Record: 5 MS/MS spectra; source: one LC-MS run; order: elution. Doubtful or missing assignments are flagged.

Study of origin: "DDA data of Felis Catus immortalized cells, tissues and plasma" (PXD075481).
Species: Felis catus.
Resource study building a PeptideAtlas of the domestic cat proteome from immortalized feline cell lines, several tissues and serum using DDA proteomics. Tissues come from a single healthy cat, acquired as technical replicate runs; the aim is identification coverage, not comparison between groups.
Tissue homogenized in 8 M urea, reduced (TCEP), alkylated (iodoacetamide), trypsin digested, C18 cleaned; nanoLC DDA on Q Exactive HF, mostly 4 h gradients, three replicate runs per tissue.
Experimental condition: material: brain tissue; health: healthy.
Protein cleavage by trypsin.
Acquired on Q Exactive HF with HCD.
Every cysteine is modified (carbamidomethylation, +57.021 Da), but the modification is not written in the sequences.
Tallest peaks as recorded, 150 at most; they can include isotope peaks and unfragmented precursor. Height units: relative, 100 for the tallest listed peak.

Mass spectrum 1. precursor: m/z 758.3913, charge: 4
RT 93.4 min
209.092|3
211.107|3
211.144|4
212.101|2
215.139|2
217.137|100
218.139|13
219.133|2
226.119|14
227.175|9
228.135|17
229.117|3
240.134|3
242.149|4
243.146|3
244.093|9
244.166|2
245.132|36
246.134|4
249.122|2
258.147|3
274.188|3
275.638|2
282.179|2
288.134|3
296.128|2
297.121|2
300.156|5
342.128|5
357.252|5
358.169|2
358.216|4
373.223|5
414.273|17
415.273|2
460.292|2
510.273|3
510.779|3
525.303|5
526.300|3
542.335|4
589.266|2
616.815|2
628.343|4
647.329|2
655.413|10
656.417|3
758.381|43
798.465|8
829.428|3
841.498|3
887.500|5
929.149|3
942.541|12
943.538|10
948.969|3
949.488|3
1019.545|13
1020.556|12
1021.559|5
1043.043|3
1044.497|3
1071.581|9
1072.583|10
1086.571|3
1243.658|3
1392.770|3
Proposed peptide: MLLADQGQSW[Oxidation]NEEVVNKETWLQGPLK picked at isotope +1
Estimated probability: 85%
Modifications: oxidation on W10; Species: Felis catus; Observed mass: 3029.536 Da (M+1 peak)
Marked peaks: {"357.252": "y3", "414.273": "y4", "542.335": "y5", "655.413": "y6", "841.498": "y7", "942.541": "y8", "1071.581": "y9", "829.428": "y21^3+", "929.149": "y24^3+", "245.132": "b2", "358.216": "b3", "1044.497": "b18^2+", "525.303": "y5-NH3", "217.137": "a2", "211.144": "PL internal", "227.175": "LL internal", "240.134": "KE-H2O internal", "242.149": "LQ internal", "243.146": "NK internal", "244.093": "DQ internal", "258.147": "KE internal", "288.134": "TW internal", "300.156": "LAD internal", "218.139": "a2 isotope", "246.134": "b2 isotope", "415.273": "y4 isotope", "656.417": "y6 isotope", "943.538": "y8 isotope", "1072.583": "y9 isotope"}

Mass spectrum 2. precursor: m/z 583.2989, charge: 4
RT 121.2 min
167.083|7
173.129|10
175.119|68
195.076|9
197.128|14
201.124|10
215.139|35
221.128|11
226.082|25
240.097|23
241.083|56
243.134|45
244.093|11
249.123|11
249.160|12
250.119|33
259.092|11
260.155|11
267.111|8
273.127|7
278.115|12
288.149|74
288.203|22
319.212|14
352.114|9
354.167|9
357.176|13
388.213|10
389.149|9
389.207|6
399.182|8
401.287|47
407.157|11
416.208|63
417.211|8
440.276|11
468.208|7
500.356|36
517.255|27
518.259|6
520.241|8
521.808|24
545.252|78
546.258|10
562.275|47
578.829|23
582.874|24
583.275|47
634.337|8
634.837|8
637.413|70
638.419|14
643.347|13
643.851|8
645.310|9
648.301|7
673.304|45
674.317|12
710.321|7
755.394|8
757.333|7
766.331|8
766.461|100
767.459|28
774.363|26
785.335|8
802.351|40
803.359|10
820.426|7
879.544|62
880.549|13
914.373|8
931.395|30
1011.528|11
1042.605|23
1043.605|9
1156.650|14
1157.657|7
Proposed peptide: RMQEQEELENYIEHVLLR picked at isotope +1
Estimated probability: 99%
Modifications: none; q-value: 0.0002; Species: Felis catus; Observed mass: 2329.166 Da (M+1 peak)
Marked peaks: {"175.119": "y1", "288.203": "y2", "401.287": "y3", "500.356": "y4", "637.413": "y5", "319.212": "y5^2+", "766.461": "y6", "879.544": "y7", "440.276": "y7^2+", "1042.605": "y8", "521.808": "y8^2+", "1156.650": "y9", "578.829": "y9^2+", "643.347": "y10^2+", "288.149": "b2", "416.208": "b3", "545.252": "b4", "273.127": "b4^2+", "673.304": "b5", "802.351": "b6", "931.395": "b7", "820.426": "y13-NH3^2+", "399.182": "b3-NH3", "914.373": "b7-NH3", "260.155": "a2", "388.213": "a3", "517.255": "a4", "645.310": "a5", "215.139": "EL-CO internal", "226.082": "EN-H2O internal", "241.083": "EE-H2O internal", "243.134": "EL internal", "244.093": "EN internal", "250.119": "NY-CO internal", "259.092": "EE internal", "267.111": "EH internal", "278.115": "NY internal", "357.176": "LEN internal", "389.149": "MQE internal", "407.157": "ENY internal", "520.241": "LENY internal", "417.211": "b3 isotope", "518.259": "a4 isotope", "546.258": "b4 isotope", "638.419": "y5 isotope", "643.851": "y10^2+ isotope", "767.459": "y6 isotope", "803.359": "b6 isotope", "880.549": "y7 isotope", "1043.605": "y8 isotope", "1157.657": "y9 isotope"}

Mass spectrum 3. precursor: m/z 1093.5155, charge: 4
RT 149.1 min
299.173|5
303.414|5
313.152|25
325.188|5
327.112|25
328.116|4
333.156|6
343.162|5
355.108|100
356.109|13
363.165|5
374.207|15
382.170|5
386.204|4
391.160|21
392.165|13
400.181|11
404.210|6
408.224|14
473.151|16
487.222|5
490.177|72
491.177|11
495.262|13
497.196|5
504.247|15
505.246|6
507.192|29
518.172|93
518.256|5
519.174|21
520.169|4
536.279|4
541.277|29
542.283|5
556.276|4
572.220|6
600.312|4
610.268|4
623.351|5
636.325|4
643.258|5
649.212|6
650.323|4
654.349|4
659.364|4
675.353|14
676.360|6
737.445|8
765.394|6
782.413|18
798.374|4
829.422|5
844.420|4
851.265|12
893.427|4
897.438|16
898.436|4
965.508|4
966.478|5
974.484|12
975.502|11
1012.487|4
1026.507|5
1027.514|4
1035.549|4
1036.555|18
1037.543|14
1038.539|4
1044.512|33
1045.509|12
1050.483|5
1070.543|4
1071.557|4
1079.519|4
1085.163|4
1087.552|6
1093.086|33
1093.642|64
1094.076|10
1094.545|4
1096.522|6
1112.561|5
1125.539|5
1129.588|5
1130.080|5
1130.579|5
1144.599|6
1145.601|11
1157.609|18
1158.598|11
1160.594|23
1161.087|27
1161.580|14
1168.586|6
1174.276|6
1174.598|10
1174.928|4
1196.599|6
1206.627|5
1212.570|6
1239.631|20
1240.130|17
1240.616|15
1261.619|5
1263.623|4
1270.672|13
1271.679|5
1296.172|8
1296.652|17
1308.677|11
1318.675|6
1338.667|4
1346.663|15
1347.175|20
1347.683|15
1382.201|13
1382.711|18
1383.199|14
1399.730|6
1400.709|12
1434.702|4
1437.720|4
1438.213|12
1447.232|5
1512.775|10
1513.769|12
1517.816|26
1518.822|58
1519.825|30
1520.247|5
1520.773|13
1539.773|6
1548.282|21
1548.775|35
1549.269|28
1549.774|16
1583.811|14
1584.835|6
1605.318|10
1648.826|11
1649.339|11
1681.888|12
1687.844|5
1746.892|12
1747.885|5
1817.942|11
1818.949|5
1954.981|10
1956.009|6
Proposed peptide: CN[Ammonia-loss]PYMDSPQSIGFQATISAPHMHAYALELLFDQLHEGAK
Estimated probability: 65%
Observed mass: 4370.033 Da
Marked peaks: {"404.210": "y4", "541.277": "y5", "654.349": "y6", "782.413": "y7", "897.438": "y8", "1044.512": "y9", "1157.609": "y10", "1270.672": "y11", "1399.730": "y12", "1746.892": "y15", "1817.942": "y16", "1954.981": "y17", "1160.594": "y20^2+", "1239.631": "y22^2+", "1296.172": "y23^2+", "1346.663": "y24^2+", "1382.201": "y25^2+", "1548.282": "y28^2+", "1174.276": "y32^3+", "355.108": "b3", "518.172": "b4", "649.212": "b5", "851.265": "b7", "386.204": "y4-H2O", "765.394": "y7-NH3", "1026.507": "y9-H2O", "1437.720": "y26-NH3^2+", "1539.773": "y28-NH3^2+", "327.112": "a3", "490.177": "a4", "313.152": "SPQ internal", "333.156": "GFQ internal", "391.160": "FDQ internal", "392.165": "PYM internal", "400.181": "SPQS internal", "504.247": "LFDQ internal", "507.192": "PYMD internal", "328.116": "a3 isotope", "356.109": "b3 isotope", "491.177": "a4 isotope", "505.246": "LFDQ internal isotope", "519.174": "b4 isotope", "542.283": "y5 isotope", "898.436": "y8 isotope", "1027.514": "y9-H2O isotope", "1045.509": "y9 isotope", "1161.087": "y20^2+ isotope", "1161.580": "y20^2+ 2nd isotope", "1240.130": "y22^2+ isotope", "1271.679": "y11 isotope", "1347.175": "y24^2+ isotope", "1347.683": "y24^2+ 2nd isotope", "1382.711": "y25^2+ isotope", "1438.213": "y26-NH3^2+ isotope", "1548.775": "y28^2+ isotope", "1549.269": "y28^2+ 2nd isotope", "1549.774": "y28^2+ 3rd isotope", "1747.885": "y15 isotope", "1818.949": "y16 isotope"}

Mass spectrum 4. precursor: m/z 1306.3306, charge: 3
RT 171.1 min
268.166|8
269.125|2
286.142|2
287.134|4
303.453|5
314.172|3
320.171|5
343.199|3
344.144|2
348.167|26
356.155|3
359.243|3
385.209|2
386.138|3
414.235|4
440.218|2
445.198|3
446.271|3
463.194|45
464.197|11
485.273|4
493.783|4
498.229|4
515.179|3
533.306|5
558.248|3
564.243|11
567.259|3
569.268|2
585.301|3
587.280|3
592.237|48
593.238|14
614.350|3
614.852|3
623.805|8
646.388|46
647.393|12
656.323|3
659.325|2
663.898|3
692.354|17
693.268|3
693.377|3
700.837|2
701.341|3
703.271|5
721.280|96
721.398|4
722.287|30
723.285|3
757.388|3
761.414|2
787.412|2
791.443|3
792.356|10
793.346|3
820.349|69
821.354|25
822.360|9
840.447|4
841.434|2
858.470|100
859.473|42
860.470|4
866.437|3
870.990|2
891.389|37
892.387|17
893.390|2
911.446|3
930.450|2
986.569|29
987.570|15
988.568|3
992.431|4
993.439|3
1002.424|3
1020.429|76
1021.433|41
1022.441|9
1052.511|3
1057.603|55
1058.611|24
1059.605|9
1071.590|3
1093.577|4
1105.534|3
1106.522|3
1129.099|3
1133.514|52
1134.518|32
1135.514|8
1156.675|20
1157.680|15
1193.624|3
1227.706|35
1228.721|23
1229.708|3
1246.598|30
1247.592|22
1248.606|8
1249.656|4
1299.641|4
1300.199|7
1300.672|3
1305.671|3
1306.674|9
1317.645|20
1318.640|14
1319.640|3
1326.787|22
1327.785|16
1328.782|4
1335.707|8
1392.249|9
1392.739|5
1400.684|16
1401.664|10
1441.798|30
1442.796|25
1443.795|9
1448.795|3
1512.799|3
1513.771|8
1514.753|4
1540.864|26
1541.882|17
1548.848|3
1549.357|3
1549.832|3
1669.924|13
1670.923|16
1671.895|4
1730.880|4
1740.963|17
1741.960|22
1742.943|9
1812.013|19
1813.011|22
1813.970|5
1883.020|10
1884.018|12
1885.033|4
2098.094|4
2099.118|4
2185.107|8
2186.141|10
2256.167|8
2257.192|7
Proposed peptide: unknown
Observed mass: 3915.970 Da

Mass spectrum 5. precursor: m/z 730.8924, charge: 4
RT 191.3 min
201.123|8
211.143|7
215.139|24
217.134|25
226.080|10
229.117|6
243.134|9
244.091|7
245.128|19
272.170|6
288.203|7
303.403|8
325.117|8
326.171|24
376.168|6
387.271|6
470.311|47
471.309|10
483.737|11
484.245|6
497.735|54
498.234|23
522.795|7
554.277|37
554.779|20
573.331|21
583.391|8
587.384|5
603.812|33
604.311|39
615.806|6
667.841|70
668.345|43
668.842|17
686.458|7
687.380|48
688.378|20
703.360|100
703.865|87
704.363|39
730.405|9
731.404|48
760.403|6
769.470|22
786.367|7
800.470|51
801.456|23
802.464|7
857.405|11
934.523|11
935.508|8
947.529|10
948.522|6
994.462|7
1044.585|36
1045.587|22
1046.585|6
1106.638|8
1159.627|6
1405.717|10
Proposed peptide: not identified
Observed mass: 2919.540 Da